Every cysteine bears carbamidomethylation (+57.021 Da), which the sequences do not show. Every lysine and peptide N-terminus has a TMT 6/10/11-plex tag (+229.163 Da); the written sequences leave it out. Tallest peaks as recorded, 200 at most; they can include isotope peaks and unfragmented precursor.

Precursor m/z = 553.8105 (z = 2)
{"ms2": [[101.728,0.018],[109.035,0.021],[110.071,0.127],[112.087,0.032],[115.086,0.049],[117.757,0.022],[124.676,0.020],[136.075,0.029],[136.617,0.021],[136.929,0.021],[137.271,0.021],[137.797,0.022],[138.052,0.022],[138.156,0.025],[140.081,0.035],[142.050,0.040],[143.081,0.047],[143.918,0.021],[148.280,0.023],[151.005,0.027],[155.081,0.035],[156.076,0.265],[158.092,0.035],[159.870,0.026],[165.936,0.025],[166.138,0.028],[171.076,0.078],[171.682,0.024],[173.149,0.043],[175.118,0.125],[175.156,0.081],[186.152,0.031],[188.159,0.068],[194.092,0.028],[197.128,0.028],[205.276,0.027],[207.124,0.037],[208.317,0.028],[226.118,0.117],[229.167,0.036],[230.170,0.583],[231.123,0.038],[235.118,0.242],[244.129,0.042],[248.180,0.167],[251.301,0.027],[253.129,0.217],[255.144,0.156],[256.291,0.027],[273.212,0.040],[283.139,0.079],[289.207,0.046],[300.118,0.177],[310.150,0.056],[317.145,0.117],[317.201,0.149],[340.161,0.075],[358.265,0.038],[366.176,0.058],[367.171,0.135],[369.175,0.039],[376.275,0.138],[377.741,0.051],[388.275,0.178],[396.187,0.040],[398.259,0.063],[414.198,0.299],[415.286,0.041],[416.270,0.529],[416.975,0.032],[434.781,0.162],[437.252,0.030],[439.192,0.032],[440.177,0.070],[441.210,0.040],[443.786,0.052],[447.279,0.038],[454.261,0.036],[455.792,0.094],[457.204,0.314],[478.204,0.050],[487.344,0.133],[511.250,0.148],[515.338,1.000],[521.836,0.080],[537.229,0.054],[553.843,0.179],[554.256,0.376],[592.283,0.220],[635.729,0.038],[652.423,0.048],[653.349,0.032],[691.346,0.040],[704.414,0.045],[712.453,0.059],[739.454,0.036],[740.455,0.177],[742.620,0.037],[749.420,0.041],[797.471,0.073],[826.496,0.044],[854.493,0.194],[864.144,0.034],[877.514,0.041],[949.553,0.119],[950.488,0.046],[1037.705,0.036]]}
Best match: SVVPQGGPH (prob. 99%)
Calculated mass: 1105.6083 Da
Precursor mass error: -1.7 ppm
Backbone bonds with an ion: 7 of 8
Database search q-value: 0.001
From protein: Basement membrane-specific heparan sulfate proteoglycan core protein (Hspg2, Q05793)
Position in protein: 1685-1693
Organism: Mus musculus
Precursor neutral mass: 1105.606 Da
Termini: one end was not made by the enzyme
Order not fixed by the main ion series: P4-Q5
Fragment annotation: imm. H at 110.071 | y1 at 156.076 | tag ion at 230.170 | y2-H2O at 235.118 | y2 at 253.129 | int. PQG at 283.139 | a1 at 289.207 | y3 at 310.150 | b1 at 317.201 | int. PQGG at 340.161 | y4 at 367.171 | a2 at 388.275 | b2-H2O at 398.259 | b2 at 416.270 | y5-NH3 at 478.204 | a3 at 487.344 | b3 at 515.338 | y6 at 592.283 | y7 at 691.346 | a5 at 712.453 | b5 at 740.455 | b6 at 797.471 | a7 at 826.496 | b7 at 854.493

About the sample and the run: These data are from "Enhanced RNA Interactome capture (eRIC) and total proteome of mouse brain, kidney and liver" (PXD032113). The origin of the sample is Mus musculus. Ex vivo enhanced RNA interactome capture (eRIC) was used to define the RNA-bound proteomes of mouse brain, kidney and liver, comparing UV-crosslinked organ cryosections with non-crosslinked controls and with the total proteome input. The sample: strain: C57BL/6J; genotype: wild type. The protease used was trypsin. Instrument | Orbitrap Fusion Lumos.